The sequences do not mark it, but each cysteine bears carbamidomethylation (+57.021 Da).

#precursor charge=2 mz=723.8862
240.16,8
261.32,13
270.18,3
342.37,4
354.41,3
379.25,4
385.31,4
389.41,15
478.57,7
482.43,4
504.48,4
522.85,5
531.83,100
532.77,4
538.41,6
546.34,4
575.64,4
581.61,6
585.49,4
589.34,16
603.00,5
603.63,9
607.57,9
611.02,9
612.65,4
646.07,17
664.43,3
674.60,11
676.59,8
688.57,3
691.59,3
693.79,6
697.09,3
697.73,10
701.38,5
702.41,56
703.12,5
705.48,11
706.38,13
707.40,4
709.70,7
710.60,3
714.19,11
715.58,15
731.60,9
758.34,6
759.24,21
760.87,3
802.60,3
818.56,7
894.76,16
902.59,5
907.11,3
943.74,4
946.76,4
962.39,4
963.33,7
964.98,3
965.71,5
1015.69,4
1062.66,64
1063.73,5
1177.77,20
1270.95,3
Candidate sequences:
  (carb)-ILDPAYQVDKGGK (85%)
Formula: C64H103N17O21 | Calculated mass: 1445.7514 Da | Error: +4.4 ppm | Matched intensity: 48% | Protein match: Myosin-binding protein C, slow-type (Mybpc1, A0A571BEN1) | Precursor neutral mass: 1445.758 Da
Labelled peaks: y3 = 261.32; y4 = 389.41; y5 = 504.48; y6 = 603.63; y7 = 731.60; y8 = 894.76; y9 = 965.71; y10 = 1062.66; y10++ = 531.83; y11 = 1177.77; y11++ = 589.34; y12++ = 646.07; b3 = 385.31; b4 = 482.43; b8 = 943.74; y6-H2O = 585.49; a6 = 688.57; y10 13C = 1063.73

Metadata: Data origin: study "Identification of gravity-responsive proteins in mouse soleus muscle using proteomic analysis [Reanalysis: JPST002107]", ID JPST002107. Sample origin: Mus musculus. The peptides come from proteins digested with trypsin. Spectra were acquired by CID fragmentation; the instrument was LTQ Orbitrap Elite. Fragment m/z values are accurate only to about 0.5.